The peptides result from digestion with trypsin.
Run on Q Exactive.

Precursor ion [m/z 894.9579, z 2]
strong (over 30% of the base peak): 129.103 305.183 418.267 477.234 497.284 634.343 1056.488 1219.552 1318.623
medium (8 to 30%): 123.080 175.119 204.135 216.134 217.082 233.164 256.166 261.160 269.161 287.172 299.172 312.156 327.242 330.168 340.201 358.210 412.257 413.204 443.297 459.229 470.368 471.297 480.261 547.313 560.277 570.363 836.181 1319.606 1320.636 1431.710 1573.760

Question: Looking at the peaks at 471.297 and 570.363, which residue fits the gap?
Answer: It works out to 99.066, which fits valine (V) (residue mass 99.068).

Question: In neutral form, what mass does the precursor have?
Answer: By the relation M = (m/z − 1.00728) × 2, M is 1787.901 Da.

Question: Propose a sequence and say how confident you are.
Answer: SKAALVYGQMNEPPGAR [0.99]

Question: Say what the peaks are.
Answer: 175.119 y_1, 216.134 b_2, 256.166 int AAL, 269.161 b_3-H2O, 287.172 b_3, 340.201 b_4-H2O, 358.210 b_4, 443.297 a_5, 471.297 b_5, 480.261 y_5-NH3, 497.284 y_5, 570.363 b_6, 1056.488 y_10, 1219.552 y_11, 1318.623 y_12, 1431.710 y_13